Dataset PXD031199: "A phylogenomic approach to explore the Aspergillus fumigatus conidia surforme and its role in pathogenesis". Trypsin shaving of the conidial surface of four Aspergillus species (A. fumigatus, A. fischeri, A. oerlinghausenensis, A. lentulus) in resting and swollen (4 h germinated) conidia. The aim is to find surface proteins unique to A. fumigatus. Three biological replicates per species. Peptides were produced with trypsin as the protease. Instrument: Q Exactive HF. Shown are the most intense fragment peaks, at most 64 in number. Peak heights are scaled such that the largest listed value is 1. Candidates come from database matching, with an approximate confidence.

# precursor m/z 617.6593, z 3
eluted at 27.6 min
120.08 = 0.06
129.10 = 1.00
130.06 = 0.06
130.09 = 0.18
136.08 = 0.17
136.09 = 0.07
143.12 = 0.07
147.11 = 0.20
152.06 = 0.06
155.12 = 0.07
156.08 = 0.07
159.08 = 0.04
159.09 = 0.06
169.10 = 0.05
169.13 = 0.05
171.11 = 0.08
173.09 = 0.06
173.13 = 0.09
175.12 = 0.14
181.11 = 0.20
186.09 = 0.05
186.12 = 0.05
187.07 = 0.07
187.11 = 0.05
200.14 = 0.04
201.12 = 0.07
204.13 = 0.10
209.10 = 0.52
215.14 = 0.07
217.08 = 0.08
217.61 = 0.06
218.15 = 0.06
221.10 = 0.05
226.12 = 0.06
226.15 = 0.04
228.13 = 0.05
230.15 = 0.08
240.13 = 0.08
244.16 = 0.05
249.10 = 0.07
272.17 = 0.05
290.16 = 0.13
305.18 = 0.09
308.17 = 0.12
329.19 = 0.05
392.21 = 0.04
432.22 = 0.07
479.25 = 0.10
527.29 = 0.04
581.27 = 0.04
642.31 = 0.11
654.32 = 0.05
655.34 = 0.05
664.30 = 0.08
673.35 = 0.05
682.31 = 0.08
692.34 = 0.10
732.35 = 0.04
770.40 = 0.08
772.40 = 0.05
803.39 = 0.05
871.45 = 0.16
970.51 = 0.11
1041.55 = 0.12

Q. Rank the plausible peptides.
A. HAVSEGTKAVTKYSSSAK
Assignment confidence: 99%

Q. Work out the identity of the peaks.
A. y1-H2O (129.10); y1-NH3 (130.09); imm Y (136.08); int(AV-CO) (143.12); y1 (147.11); int(GT) (159.08); int(VS-H2O) (169.10); int(AV) (171.11); a2 (181.11); int(EG) (187.07); int(VS) (187.11); y2-H2O (200.14); y2-NH3 (201.12); b2 (209.10); int(SE) (217.08); y2 (218.15); int(TK) (230.15); b3-H2O (290.16); y3 (305.18); b3 (308.17); y4 (392.21); b9-H2O^2 (432.22); y5 (479.25); b6 (581.27); y6 (642.31); a7 (654.32); b7-H2O (664.30); b7 (682.31); y7 (770.40); y15^2 (772.40); y8 (871.45); y9 (970.51); y10 (1041.55)

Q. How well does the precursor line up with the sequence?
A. Calculated m/z 617.6584 implies an error of +1.4 ppm.

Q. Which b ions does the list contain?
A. b2, b3, b6 and b7.

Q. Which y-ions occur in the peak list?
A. y1, y2, y3, y4, y5, y6, y7, y8, y9, y10 and y15.

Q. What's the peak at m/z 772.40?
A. m/z 772.40 corresponds to y15^2, i.e. the last 15 residues (SEGTKAVTKYSSSAK), charge 2+.